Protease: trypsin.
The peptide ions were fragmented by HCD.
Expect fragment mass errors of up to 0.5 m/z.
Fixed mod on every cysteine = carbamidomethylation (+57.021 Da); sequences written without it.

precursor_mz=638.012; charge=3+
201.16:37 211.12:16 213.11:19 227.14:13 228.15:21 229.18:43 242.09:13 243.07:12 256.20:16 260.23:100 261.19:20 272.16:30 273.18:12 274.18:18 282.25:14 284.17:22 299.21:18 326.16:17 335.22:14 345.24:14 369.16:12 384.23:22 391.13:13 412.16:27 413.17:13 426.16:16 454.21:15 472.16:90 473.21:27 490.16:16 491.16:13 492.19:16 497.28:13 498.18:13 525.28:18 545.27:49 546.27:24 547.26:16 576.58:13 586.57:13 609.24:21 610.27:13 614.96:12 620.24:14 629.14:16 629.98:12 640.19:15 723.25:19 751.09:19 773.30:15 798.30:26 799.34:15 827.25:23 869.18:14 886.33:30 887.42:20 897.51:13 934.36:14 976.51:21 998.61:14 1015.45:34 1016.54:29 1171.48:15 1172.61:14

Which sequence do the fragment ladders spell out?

Since the precursor at m/z 638.012 has charge 3+, its neutral mass is 1911.014 Da.

Take water plus a proton (19.018) as the start and read the y series from the C-terminus:
y2 260.23: +241.21 = a gap, perhaps K/Q + L/I
y4 472.16: +211.93 = a gap, perhaps D + P, or L/I + V
y5 609.24: +137.08 = H
y6 723.25: +114.01 = N
y7 886.33: +163.08 = Y
y8 1015.45: +129.12 = E
y 1171.48: +156.03 = a gap, perhaps R, or G + V
Last y ion to MH+: 740.54 = an unassigned stretch

b series read N-terminus first; origin at a proton (1.007):
b2 228.15: +227.14 = a gap, perhaps A + R, or K/Q + V, or L/I + N
b3 299.21: +71.06 = A
b4 412.16: +112.95 = L/I
b5 525.28: +113.12 = L/I
b6 640.19: +114.91 = D
b8 798.30: +158.11 = a gap, perhaps A + S, or G + T
b9 897.51: +99.21 = V

From b 640.19, y 1171.48 and the neutral mass: 101.36 = T
From b 798.30, y 1171.48 and the neutral mass: 56.75 = G

These singly charged ions give only part of the sequence: {227.14}ALLDTGVEYNH{211.93}{241.21}. L is written for L/I.

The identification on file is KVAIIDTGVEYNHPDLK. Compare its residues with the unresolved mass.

KV accounts for the 227.14 gap (calc. 227.163).
PD accounts for the 211.93 gap (calc. 212.080).
LK accounts for the 241.21 gap (calc. 241.179).
Total: 1911.010 Da calculated, 1911.014 Da from the precursor.

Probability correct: 0.99
Fragment matches:
* 260.23 = y2
* 472.16 = y4
* 609.24 = y5
* 723.25 = y6
* 886.33 = y7
* 1015.45 = y8
* 1171.48 = y10
* 751.09 = y13++
* 228.15 = b2
* 299.21 = b3
* 412.16 = b4
* 525.28 = b5
* 640.19 = b6
* 798.30 = b8
* 897.51 = b9
* 242.09 = y2-H2O
* 454.21 = y4-H2O
* 211.12 = b2-NH3
* 473.21 = y4 iso1
* 799.34 = b8 iso1
* 887.42 = y7 iso1